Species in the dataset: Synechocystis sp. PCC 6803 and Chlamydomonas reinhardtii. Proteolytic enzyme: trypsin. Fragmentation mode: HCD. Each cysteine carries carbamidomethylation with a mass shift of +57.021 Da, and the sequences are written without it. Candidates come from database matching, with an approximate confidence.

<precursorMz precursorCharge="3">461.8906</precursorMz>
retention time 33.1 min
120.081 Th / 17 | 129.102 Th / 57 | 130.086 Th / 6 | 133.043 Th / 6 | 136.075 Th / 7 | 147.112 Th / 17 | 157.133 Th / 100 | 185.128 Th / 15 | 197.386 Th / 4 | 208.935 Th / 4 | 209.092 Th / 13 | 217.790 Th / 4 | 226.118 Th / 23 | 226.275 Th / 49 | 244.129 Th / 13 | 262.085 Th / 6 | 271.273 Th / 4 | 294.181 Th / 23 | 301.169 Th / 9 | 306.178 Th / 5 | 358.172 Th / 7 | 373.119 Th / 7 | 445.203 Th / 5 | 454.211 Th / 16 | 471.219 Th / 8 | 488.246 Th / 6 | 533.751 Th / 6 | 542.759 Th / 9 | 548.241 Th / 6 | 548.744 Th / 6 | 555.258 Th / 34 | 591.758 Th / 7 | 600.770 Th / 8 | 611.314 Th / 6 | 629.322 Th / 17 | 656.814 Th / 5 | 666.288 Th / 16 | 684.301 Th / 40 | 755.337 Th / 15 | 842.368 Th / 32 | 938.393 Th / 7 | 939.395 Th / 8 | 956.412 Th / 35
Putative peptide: ALDKNSAETCFK (confidence 0.99)
Monoisotopic mass: 1382.6500 Da
Error: -0.0 ppm
Matched intensity: 76%
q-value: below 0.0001
Taxon: Chlamydomonas reinhardtii
Measured neutral mass: 1382.650 Da
Residues the ladder does not order: none
Explained peaks:
  120.081 imm F
  129.102 y_1-H2O
  130.086 y_1-NH3
  133.043 imm C(cam)
  147.112 y_1
  157.133 a_2
  185.128 b_2
  244.129 DK internal
  262.085 TC internal
  294.181 y_2
  358.172 DKN internal
  445.203 DKNS internal
  454.211 y_3
  533.751 y_9-H2O++
  542.759 y_9++
  555.258 y_4
  591.758 y_10-NH3++
  611.314 b_6-H2O
  629.322 b_6
  656.814 y_11++
  666.288 y_5-H2O
  684.301 y_5
  755.337 y_6
  842.368 y_7
  938.393 y_8-H2O
  939.395 y_8-H2O M+1
  956.412 y_8